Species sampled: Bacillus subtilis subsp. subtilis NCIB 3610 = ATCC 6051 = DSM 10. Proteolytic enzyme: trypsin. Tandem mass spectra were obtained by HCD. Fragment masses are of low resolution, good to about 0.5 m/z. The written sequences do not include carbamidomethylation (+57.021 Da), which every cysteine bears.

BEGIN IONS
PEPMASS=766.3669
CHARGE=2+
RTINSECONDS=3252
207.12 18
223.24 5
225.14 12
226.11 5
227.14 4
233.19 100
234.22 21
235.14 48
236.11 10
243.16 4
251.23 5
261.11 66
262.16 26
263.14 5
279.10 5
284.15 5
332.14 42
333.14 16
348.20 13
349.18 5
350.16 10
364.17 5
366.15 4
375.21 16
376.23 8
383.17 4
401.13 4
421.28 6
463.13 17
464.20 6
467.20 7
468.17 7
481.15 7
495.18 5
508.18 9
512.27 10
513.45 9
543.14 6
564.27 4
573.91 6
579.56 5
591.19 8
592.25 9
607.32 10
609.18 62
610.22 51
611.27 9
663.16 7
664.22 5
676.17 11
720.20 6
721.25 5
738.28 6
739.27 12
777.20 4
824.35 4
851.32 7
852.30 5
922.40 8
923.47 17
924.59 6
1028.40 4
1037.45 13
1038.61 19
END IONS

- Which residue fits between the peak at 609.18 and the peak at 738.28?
  Subtraction gives 129.10, which matches the residue mass of glutamate (E) (129.04).

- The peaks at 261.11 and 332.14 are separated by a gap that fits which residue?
  Observed 71.03, residue mass 71.04, matched to alanine (A).

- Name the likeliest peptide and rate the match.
  PYAYDALEPHIDK (0.90)

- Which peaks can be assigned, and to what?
  233.19 [a2], 243.16 [b2-H2O], 261.11 [b2], 262.16 [y2], 332.14 [b3], 375.21 [y3], 467.20 [a4], 495.18 [b4], 512.27 [y4], 592.25 [b5-H2O or y5-NH3], 609.18 [y5], 738.28 [y6], 922.40 [y8], 923.47 [b8], 924.59 [b8 iso1], 1037.45 [y9]

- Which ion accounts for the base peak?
  m/z 233.19 corresponds to a2, i.e. the first 2 residues (PY), charge 1+, minus CO.

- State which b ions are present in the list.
  b2, b3, b4 and b8.